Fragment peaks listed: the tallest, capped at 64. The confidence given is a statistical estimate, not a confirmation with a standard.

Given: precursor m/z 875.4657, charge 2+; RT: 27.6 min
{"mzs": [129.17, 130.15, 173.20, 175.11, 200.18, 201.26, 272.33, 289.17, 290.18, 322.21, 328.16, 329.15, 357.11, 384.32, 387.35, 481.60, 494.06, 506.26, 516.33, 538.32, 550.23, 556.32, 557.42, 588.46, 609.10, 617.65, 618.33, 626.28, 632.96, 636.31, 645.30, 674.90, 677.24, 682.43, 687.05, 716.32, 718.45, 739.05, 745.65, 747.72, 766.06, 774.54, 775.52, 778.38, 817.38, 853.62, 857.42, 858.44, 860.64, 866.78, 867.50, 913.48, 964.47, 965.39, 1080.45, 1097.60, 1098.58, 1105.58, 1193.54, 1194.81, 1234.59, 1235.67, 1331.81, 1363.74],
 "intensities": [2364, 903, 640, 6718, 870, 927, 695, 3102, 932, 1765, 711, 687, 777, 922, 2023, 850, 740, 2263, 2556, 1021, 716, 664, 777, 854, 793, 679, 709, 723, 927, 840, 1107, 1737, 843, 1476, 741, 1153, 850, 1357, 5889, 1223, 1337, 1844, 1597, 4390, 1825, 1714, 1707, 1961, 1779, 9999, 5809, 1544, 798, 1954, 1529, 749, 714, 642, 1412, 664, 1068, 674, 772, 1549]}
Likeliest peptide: VTGGSPHAIREEELVR
Confidence in the match: 99%
Modifications: none; Formula: C74H124N24O25; Theoretical neutral mass: 1748.9169 Da; Cleavages seen: 11 of 15; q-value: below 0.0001; Neutral mass: 1748.917 Da
Annotated peaks: {"173.20": "a2", "175.11": "y1", "201.26": "b2", "384.32": "b5-H2O", "387.35": "y3", "516.33": "y4", "618.33": "b7-H2O", "626.28": "y10²⁺", "636.31": "b7", "645.30": "y5", "674.90": "y11²⁺", "682.43": "b13²⁺", "718.45": "y12²⁺", "739.05": "b14²⁺", "774.54": "y6", "866.78": "prec-H2O²⁺", "913.48": "y7-NH3", "1097.60": "y9-NH3", "1105.58": "b11", "1234.59": "b12", "1235.67": "b12 iso1", "1331.81": "y11-NH3", "1363.74": "b13"}

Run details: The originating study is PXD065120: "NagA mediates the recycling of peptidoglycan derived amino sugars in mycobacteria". Species sampled: Mycolicibacterium smegmatis. Recorded for this sample: material: whole cells; medium: Middlebrook 7H9; time: mid-exponential phase (OD600 0.8); genotype: nagA deletion mutant. Proteolysis was carried out with trypsin. The measurements were made on Orbitrap Fusion. Expect fragment mass errors of up to 0.5 m/z.